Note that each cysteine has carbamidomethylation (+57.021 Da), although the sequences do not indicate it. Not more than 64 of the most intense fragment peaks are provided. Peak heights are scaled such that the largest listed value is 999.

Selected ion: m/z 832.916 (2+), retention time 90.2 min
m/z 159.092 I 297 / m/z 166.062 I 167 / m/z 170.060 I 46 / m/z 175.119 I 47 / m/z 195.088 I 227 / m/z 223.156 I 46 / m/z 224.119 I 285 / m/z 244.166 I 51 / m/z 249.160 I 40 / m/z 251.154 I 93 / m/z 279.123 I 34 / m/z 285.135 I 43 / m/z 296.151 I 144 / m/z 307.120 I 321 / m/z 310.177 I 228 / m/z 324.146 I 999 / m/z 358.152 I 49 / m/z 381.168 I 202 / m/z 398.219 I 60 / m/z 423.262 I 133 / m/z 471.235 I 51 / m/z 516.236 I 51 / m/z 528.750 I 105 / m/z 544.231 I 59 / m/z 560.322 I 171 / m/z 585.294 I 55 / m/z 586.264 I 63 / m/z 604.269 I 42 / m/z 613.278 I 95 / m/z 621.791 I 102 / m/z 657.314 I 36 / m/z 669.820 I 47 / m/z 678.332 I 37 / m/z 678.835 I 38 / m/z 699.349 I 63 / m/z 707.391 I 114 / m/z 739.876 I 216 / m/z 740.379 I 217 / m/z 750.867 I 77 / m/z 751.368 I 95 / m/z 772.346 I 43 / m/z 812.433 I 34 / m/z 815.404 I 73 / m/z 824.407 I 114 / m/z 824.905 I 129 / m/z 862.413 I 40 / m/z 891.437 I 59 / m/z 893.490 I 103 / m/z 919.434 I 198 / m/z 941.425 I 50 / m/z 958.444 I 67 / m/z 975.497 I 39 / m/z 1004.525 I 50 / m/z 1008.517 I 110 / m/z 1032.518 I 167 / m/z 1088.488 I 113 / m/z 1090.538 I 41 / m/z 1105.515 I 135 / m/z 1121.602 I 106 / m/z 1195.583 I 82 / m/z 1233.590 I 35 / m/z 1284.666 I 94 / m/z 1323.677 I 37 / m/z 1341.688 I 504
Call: WHGYIDSVFHLYK (very strong, 99%)
Modifications: none | Elemental formula: C82H109N19O19 | Explained intensity: 64% | Bonds covered: 10 of 12 | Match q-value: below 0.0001 | Source protein: tyrosinase (A0A8R2R5Q3)
Peak labels: 159.092 W immonium, 195.088 int(HG), 285.135 int(FH), 296.151 a2+, 310.177 y2+, 324.146 b2+, 358.152 int(HGY), 381.168 b3+, 398.219 int(FHL), 423.262 y3+, 471.235 int(HGYI), 516.236 a4+, 544.231 b4+, 560.322 y4+, 621.791 b10++, 657.314 b5+, 678.332 b11++, 678.835 b11++ isotope, 707.391 y5+, 739.876 y12++, 740.379 y12++ isotope, 772.346 b6+, 824.407 prec-NH3++, 824.905 prec-NH3++ isotope, 893.490 y7+, 958.444 b8+, 1008.517 y8+, 1105.515 b9+, 1121.602 y9+, 1284.666 y10+, 1323.677 y11-H2O+, 1341.688 y11+

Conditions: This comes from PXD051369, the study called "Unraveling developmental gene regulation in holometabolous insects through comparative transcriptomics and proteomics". Taxon: Bombyx mori. Sample conditions: material: whole animal; time: pupa, day 3 post-pupation; stage: pupa. The peptides come from proteins digested with trypsin. The instrument in this experiment was Orbitrap Exploris 480; ions were fragmented by HCD.